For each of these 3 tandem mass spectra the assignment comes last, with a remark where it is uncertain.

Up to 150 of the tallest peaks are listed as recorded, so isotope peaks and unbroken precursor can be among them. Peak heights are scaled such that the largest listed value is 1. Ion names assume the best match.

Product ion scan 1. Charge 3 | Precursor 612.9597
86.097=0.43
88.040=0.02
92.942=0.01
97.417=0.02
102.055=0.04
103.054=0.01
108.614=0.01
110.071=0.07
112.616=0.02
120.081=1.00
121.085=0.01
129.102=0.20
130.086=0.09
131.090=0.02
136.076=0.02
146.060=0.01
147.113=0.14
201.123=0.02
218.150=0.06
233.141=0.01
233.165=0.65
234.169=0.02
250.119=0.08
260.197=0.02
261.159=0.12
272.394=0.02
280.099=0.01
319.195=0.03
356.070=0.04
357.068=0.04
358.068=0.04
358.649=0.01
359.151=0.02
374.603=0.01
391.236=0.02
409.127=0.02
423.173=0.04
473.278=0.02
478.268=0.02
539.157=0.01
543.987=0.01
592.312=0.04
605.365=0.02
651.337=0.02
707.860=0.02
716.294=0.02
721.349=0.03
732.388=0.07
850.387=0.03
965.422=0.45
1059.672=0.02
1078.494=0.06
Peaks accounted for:
147.113 → y1+ +K
218.150 → y2+ +A
319.195 → y3+ +T
732.388 → y7+
409.127 → b4+
716.294 → b7+ +LGH
358.649 → b7++
423.173 → b8++ +E
129.102 → y1-H2O+
130.086 → y1-NH3+
201.123 → y2-NH3+
233.165 → int FI-CO
261.159 → int FI
86.097 → immonium L/I
102.055 → immonium E
110.071 → immonium H
120.081 → immonium F
121.085 → immonium F 13C
131.090 → y1-NH3+ 13C
234.169 → int FI-CO 13C
Ranking:
1. C(pyrocam)GAHLGHEFIGENLTAK | 35%
Precursor neutral mass: 1835.857 Da

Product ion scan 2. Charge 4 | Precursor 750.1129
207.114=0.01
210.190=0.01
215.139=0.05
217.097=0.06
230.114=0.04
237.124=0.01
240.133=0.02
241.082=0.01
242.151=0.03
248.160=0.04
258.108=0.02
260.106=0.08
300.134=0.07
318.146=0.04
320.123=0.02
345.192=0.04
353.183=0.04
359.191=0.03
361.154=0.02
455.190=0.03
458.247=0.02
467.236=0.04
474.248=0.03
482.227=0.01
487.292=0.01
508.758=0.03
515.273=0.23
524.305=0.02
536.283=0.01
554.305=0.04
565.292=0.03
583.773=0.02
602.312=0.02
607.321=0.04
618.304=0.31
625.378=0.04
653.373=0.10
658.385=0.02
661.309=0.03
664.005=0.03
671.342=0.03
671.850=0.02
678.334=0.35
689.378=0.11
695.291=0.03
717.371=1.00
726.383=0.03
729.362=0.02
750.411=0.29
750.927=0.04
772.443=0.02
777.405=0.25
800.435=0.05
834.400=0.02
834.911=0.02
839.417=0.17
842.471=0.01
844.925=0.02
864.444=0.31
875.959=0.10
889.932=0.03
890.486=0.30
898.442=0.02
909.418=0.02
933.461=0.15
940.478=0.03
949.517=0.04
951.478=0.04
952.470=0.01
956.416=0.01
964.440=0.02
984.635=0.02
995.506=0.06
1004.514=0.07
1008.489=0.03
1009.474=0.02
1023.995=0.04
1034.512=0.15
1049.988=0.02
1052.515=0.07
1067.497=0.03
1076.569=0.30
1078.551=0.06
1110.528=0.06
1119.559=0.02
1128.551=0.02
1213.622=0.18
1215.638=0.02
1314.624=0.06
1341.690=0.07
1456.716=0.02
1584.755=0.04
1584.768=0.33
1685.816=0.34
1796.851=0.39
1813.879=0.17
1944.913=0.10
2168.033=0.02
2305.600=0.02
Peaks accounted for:
458.247 → y3+ +PWR
515.273 → y4+ +G
678.334 → y5+ +Y
777.405 → y6+ +V
890.486 → y7+ +L
1076.569 → y8+ +W
1213.622 → y9+ +H
607.321 → y9++
1341.690 → y11+ +GA
671.342 → y11++
1456.716 → y12+ +D
1584.768 → y14+ +GA
1685.816 → y15+ +T
1813.879 → y16+ +Q
1944.913 → y17+ +M
898.442 → y25+++
474.248 → b4+
618.304 → b6+ +SG
717.371 → b7+ +V
359.191 → b7++
864.444 → b8+ +F
951.478 → b9+ +S
1052.515 → b10+ +T
1110.528 → b21++
661.309 → y5-NH3+
834.400 → y15-H2O++
834.911 → y15-NH3++
1796.851 → y16-NH3+
964.440 → y17-NH3++
554.305 → b6-CH4SO+
653.373 → b7-CH4SO+
933.461 → b9-H2O+
467.236 → b9-H2O++
1034.512 → b10-H2O+
1119.559 → b11-CH4SO+
583.773 → b11-NH3++
689.378 → a7+
230.114 → int QT
260.106 → int MQ
318.146 → int M(ox)VA
361.154 → int TMQ
671.850 → y11++ 13C
Ranking:
1. RM(ox)VASGVFSTMQTGADGAHWLVYGPWR via the M+1 peak | 99%
Modifications: oxidation on M2
Precursor neutral mass: 2996.422 Da (M+1 peak)

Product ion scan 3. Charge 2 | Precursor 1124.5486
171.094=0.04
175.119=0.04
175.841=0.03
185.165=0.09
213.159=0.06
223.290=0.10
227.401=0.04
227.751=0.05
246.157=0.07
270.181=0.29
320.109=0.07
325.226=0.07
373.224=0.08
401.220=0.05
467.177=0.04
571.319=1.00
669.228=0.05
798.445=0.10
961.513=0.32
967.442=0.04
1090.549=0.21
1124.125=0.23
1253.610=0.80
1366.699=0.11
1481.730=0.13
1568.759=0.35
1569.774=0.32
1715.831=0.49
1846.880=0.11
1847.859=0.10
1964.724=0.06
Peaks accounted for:
175.119 → y1+ +R
246.157 → y2+ +A
571.319 → y5+ +PEV
798.445 → y7+ +NI
961.513 → y8+ +Y
1090.549 → y9+ +E
1253.610 → y10+ +Y
1366.699 → y11+ +I
1481.730 → y12+ +D
1568.759 → y13+ +S
1715.831 → y14+ +F
1846.880 → y15+ +M
213.159 → b2+ +VL
270.181 → b3+ +G
401.220 → b4+ +M
185.165 → a2+
373.224 → a4+
320.109 → int GMM
467.177 → int GMMF
1569.774 → y13+ 13C
Ranking:
1. VLGMMFSDIYEYNIPEVAR via the M+1 peak | 99%
Modifications: none
Precursor neutral mass: 2247.083 Da (M+1 peak)

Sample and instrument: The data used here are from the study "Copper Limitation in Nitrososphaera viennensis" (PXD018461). The sample comes from Nitrososphaera viennensis EN76. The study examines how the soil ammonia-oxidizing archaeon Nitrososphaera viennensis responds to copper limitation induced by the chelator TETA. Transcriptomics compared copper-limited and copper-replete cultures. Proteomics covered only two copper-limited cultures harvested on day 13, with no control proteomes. Digested with trypsin. Acquired on Q Exactive Plus. Peaks come from MaxQuant's processed lists, in which most multiply charged fragments are given as 1+.